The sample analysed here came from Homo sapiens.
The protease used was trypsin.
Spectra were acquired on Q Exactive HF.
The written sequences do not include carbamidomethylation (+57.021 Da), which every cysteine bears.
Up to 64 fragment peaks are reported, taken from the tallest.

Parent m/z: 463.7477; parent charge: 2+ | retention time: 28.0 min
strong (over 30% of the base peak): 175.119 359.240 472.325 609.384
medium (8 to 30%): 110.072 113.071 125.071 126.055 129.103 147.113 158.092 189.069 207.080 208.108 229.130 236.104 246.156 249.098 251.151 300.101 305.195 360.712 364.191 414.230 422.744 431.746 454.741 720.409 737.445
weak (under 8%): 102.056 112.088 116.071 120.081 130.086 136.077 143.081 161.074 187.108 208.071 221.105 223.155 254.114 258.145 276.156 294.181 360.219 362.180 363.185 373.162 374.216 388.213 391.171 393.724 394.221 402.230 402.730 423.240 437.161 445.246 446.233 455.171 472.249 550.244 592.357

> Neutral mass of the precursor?
925.481 Da, calculated as (m/z − 1.00728) × 2.

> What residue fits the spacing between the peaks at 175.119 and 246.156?
Between the peaks lies a gap of 71.037, matching alanine (A), for which the residue mass is 71.037.

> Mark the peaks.
ion	m/z
y1	175.119
y2	246.156
y3	359.240
y4	472.325
y5	609.384
y5++	305.195
y6	737.445
b3	455.171
y1-NH3	158.092
y2-NH3	229.130
y5-NH3	592.357
y6-NH3	720.409
y6-NH3++	360.712
b2-CH4SO	254.114
b2-H2O	300.101
b3-CH4SO	391.171
b3-H2O	437.161
b4-H2O	550.244
p-CH4SO++	431.746
p-H2O++	454.741
internal HL-CO	223.155
internal HL	251.151
imm. H	110.072
imm. R-NH3	112.088

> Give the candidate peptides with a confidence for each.
(+42.01)-M(+15.99)QHLIAR (confidence 0.90)

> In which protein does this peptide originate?
Pyruvate kinase PKM (PKM, P14618), residues 377 to 383.

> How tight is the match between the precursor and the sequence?
Expected m/z 463.7475; deviation +0.5 ppm.